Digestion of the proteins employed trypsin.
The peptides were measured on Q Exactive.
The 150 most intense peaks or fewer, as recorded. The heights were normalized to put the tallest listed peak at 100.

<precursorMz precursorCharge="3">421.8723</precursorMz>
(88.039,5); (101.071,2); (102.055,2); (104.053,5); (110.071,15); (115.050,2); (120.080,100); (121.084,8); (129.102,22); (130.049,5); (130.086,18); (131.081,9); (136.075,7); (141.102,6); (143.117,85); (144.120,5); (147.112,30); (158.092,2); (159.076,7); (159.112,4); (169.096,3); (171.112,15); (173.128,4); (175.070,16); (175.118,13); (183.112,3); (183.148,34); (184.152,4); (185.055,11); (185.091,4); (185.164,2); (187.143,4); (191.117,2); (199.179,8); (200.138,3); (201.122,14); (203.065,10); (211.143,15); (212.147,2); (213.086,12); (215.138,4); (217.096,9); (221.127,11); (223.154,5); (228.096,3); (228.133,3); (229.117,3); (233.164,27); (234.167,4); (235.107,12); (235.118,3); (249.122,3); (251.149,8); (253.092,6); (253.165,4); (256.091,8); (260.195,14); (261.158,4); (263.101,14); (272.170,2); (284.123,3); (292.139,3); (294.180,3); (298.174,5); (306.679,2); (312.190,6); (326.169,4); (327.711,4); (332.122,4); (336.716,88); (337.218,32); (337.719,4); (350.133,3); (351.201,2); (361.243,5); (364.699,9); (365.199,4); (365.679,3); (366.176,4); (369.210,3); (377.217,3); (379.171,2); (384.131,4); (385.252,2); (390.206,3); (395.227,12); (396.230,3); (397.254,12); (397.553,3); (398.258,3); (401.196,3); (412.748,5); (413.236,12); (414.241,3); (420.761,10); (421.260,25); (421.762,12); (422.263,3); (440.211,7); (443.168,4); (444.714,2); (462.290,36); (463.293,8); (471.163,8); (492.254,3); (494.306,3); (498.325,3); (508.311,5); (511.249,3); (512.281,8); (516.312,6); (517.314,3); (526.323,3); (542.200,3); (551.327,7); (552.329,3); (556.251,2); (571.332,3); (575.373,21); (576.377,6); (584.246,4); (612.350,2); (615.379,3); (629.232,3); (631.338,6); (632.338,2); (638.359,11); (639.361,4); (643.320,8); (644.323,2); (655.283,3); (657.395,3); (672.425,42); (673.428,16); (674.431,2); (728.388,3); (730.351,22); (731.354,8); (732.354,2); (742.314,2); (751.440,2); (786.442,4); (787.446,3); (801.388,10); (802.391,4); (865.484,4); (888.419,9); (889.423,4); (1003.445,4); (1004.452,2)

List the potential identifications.
LFDSASMDHIK (very high, 99%)

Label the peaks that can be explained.
88.039 [imm D]; 104.053 [imm M]; 110.071 [imm H]; 120.080 [imm F]; 121.084 [imm F isotope]; 129.102 [y1-H2O+]; 130.086 [y1-NH3+]; 147.112 [y1+]; 233.164 [a2+]; 234.167 [a2+ isotope]; 260.195 [y2+]; 261.158 [b2+]; 332.122 [int(FDS-H2O)]; 350.133 [int(FDS)]; 365.679 [y6++]; 366.176 [int(DHI)]; 384.131 [int(MDH)]; 397.254 [y3+]; 398.258 [y3+ isotope]; 401.196 [y7++]; 444.714 [y8++]; 471.163 [int(SMDH)]; 512.281 [y4+]; 643.320 [y5+]; 644.323 [y5+ isotope]; 730.351 [y6+]; 731.354 [y6+ isotope]; 732.354 [y6+ 2nd isotope]; 801.388 [y7+]; 802.391 [y7+ isotope]; 888.419 [y8+]; 889.423 [y8+ isotope]; 1003.445 [y9+]; 1004.452 [y9+ isotope]
Likely also present: LPDVLER (2+, m/z 421.24): 175.118 [y1+]; 211.143 [b2+]; 326.169 [b3+]; 516.312 [y4+]; 631.338 [y5+]; 728.388 [y6+]